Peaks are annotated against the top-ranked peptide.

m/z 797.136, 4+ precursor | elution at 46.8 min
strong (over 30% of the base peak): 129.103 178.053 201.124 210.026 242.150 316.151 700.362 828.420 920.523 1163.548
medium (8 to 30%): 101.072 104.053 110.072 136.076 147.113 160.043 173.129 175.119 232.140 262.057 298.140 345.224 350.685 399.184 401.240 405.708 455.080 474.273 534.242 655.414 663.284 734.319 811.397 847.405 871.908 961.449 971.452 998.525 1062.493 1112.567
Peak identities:
m/z 175.12: y1
m/z 232.14: y2
m/z 345.22: y3
m/z 700.36: y6
m/z 350.69: y6++
m/z 828.42: y7
m/z 998.53: y9
m/z 1112.57: y10
m/z 242.15: b2
m/z 871.91: b16++
m/z 971.45: b18++
m/z 811.40: y7-NH3
m/z 405.71: y7-H2O++
m/z 101.07: imm(Q)
m/z 104.05: imm(M)
m/z 110.07: imm(H)
m/z 136.08: imm(Y)
Sequence: IQLGKDNQHQGSYSEGAQMNGIQPEEIGR picked at isotope +1
Conf.: 0.90
Not ruled out: n/a
PTMs: none
Explained intensity: 39%
From protein: General vesicular transport factor p115 (USO1, O60763)
Location: 706-734
Organism: Homo sapiens
Precursor neutral mass: 3184.515 Da (M+1 peak)

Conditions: The sample analysed here came from Homo sapiens. Conditions of this sample: material: colon tissue; method: LC-MS/MS, Q Exactive HF. The sample was digested using trypsin. Frag. method: HCD.